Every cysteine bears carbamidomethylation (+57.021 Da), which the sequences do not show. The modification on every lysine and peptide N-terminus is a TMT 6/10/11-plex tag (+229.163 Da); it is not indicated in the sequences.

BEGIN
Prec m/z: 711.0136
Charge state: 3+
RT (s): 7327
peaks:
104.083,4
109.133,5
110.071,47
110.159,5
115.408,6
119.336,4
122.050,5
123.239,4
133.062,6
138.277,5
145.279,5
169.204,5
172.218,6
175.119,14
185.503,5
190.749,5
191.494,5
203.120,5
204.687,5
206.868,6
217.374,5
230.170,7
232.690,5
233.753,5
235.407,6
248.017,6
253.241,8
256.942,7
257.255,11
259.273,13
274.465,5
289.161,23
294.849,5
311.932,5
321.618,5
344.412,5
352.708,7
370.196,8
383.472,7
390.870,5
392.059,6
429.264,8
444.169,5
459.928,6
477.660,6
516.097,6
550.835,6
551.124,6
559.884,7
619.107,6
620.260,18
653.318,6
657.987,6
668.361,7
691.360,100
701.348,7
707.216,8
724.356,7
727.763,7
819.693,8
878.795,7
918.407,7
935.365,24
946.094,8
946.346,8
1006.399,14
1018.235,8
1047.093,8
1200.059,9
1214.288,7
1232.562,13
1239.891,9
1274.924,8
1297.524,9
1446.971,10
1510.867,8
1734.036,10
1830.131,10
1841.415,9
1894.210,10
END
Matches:
1. QAFDHALLAAEDTDDNR - firm
Modifications: only the fixed ones; Chemical formula: C87[13C]4H140N25[15N]O33; Mass error: +0.4 ppm; Explained intensity: 37%; Bonds covered: 8 of 16; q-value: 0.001; Neutral mass: 2130.019 Da; Residues the ladder does not order: Q1-A2, F3-D4, H5-A6, A10-D12, T13-D15
Fragment assignments:
ion	m/z
immonium H	110.071
y1	175.119
cleaved tag	230.170
y2	289.161
b2	429.264
y5	620.260
b4	691.360
y8	935.365
y9	1006.399
y11	1232.562

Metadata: Species of origin: Mytilus galloprovincialis. Peptides were generated by digestion with trypsin. MS used: LTQ Orbitrap Elite.